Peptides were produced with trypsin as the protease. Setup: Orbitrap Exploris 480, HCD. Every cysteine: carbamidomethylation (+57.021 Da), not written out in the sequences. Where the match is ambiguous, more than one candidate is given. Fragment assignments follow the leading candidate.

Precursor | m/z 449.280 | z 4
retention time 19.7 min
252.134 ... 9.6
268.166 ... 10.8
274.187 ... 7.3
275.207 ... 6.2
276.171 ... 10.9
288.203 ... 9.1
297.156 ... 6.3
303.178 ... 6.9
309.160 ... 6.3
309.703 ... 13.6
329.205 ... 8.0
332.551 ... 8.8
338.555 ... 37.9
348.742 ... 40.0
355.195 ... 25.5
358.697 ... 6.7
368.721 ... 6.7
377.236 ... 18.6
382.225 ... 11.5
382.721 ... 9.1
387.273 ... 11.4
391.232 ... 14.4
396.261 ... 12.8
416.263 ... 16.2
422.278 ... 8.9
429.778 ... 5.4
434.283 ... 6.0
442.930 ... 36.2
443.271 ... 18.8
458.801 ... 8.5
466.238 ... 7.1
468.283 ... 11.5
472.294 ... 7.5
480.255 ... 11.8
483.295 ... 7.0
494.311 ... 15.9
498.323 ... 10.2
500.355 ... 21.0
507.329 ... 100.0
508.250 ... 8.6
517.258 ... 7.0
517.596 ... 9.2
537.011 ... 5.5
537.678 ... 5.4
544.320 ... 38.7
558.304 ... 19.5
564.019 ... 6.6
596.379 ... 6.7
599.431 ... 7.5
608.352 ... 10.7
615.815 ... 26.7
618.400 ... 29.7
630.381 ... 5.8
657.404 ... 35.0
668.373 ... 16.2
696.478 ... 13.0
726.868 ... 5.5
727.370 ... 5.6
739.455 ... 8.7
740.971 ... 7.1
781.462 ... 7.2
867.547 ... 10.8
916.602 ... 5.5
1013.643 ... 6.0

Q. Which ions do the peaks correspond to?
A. y2 (275.207), y3 (422.278), y5 (618.400), y5^2 (309.703), y8 (916.602), y8^2 (458.801), y9 (1013.643), y9^2 (507.329), y9^3 (338.555), y13^2 (740.971), y13^3 (494.311), y14^3 (537.011), b6 (668.373), b7 (781.462), b7^2 (391.232), b3-17 (297.156), b7-18^2 (382.225), b7-17^2 (382.721), internal IPG (268.166), internal KPE (355.195), internal KIPG (396.261), internal PEKI (468.283), internal KPVF (472.294), internal KPEK (483.295)

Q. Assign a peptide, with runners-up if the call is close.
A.
- NAKPEKIPGLKPVFKK (0.99)
Likely also present: FLEHTGIQIAGR, charge 3, m/z 447.91; its peaks: y3 (303.178), y4 (416.263), y5 (544.320), y6 (657.404)